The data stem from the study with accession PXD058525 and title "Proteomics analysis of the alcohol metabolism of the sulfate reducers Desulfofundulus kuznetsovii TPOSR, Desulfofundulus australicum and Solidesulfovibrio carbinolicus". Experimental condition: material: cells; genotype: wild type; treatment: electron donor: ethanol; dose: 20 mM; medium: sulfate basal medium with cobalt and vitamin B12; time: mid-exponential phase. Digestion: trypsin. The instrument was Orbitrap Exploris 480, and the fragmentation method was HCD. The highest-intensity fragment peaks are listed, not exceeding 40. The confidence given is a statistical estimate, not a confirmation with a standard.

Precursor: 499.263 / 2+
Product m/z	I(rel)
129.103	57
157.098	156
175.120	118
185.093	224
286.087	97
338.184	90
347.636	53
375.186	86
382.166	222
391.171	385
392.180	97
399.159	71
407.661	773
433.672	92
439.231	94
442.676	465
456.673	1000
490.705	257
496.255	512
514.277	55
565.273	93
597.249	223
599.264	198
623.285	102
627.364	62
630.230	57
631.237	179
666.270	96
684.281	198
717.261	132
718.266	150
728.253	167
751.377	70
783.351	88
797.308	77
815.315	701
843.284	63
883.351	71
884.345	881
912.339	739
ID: VFKGDFER [good]
Share of listed intensity explained: 3% | From protein: DNA gyrase subunit B (gyrB, A0A4V0YQB4) | Location: 547-554 | Neutral mass: 996.511 Da
Fragment ions:
y1 175.120
y5 623.285
y6 751.377